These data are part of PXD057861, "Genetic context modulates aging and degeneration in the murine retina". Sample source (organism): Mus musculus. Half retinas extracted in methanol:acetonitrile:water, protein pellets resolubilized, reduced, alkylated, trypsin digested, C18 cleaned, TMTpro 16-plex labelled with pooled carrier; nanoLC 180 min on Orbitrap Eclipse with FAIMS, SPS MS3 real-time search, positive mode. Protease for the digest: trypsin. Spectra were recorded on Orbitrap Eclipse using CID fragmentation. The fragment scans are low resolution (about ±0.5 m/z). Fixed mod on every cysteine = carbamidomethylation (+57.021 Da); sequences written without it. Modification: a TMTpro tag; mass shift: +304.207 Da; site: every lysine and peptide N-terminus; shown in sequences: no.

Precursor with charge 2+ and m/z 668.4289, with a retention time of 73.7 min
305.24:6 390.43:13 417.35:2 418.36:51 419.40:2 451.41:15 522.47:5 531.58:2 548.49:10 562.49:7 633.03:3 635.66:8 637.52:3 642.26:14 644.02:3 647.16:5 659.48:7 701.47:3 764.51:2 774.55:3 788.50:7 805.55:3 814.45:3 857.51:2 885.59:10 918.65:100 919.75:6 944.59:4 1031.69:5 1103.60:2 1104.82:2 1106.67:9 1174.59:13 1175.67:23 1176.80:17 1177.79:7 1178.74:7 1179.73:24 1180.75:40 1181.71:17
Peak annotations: [(451.41, "y1+"), (522.47, "y2+"), (635.66, "y3+"), (764.51, "y4+"), (918.65, "y6+"), (418.36, "b1+"), (701.47, "b4+"), (814.45, "b5+"), (885.59, "b6+"), (390.43, "a1+"), (659.48, "precursor-H2O++"), (419.40, "b1+ 13C"), (919.75, "y6+ 13C")]
Candidate: LPGELAK
Posterior probability: 0.98
Formula: C49[13C]14H108N10[15N]4O16
Share of listed intensity explained: 48%
Backbone bonds with an ion: 5 of 6
Specificity: one end was not made by the enzyme
Order not fixed by the main ion series: P2-G3